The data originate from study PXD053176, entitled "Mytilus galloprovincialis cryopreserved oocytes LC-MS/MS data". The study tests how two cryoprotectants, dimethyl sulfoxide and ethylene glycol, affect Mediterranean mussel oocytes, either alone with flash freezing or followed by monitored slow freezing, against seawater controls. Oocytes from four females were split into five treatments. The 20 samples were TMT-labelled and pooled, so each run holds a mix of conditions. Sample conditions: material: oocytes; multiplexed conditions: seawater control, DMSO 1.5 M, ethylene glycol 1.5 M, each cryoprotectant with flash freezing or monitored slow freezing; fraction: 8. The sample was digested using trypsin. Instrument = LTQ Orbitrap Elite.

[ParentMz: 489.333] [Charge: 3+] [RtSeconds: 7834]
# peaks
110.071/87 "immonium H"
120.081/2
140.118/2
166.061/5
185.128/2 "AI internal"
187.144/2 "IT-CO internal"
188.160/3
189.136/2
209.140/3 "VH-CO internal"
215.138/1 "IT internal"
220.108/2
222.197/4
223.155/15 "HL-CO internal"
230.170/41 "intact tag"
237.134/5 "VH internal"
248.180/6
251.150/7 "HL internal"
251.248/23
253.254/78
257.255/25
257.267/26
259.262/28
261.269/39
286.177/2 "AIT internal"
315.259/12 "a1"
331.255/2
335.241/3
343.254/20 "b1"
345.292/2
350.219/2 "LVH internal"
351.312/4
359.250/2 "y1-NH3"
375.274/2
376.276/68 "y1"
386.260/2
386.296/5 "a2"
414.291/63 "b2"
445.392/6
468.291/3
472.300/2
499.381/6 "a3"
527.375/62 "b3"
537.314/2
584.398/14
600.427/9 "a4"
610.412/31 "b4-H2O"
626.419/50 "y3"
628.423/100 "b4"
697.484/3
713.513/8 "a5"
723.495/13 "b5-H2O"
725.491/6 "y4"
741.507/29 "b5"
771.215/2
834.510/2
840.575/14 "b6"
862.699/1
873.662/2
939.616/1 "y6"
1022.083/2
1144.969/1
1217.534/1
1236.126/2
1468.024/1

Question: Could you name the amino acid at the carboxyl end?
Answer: That is lysine (K).

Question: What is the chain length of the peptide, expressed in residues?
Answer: The peptide has 9 residues.

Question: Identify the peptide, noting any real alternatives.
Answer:
1. (+229.16)-LAITLVHLK(+229.16), almost certain